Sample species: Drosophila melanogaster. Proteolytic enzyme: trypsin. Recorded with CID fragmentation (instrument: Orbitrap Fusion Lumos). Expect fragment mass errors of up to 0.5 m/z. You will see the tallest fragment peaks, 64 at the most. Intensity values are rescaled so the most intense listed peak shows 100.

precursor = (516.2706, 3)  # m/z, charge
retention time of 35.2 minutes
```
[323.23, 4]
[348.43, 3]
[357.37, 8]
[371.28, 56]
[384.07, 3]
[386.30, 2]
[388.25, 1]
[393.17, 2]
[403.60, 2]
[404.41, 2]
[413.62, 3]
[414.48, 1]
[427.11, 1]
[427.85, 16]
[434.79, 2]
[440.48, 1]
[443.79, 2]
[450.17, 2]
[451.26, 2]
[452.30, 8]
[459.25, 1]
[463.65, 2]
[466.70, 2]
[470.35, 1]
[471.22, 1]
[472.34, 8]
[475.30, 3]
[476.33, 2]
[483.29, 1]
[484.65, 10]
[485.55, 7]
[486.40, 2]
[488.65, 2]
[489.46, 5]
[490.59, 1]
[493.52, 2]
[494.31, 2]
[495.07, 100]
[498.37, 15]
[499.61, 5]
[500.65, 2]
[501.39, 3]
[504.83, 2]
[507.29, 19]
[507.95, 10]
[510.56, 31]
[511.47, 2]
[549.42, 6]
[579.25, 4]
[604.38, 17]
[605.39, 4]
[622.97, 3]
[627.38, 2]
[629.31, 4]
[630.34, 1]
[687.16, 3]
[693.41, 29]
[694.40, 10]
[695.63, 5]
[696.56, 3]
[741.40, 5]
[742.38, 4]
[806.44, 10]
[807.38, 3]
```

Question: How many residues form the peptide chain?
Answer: It contains 10 residues.

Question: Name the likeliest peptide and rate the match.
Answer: [+304.2071]-VAEHINEM[+15.9949]QR
Assignment confidence: confident

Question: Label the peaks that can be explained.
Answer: 371.28 b4++, 404.41 b1, 427.85 b5++, 450.17 y3, 472.34 y7++, 475.30 b2, 484.65 b6++, 510.56 p-H2O+++, 579.25 y4, 604.38 b3, 605.39 b3 13C, 693.41 y5, 694.40 y5 13C, 741.40 b4, 806.44 y6, 807.38 y6 13C

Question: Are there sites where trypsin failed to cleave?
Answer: There are none.

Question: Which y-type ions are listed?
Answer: y3, y4, y5, y6 and y7.

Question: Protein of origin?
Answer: Protein still life, isoform SIF type 1 (sif, P91621), residues 1623 to 1632.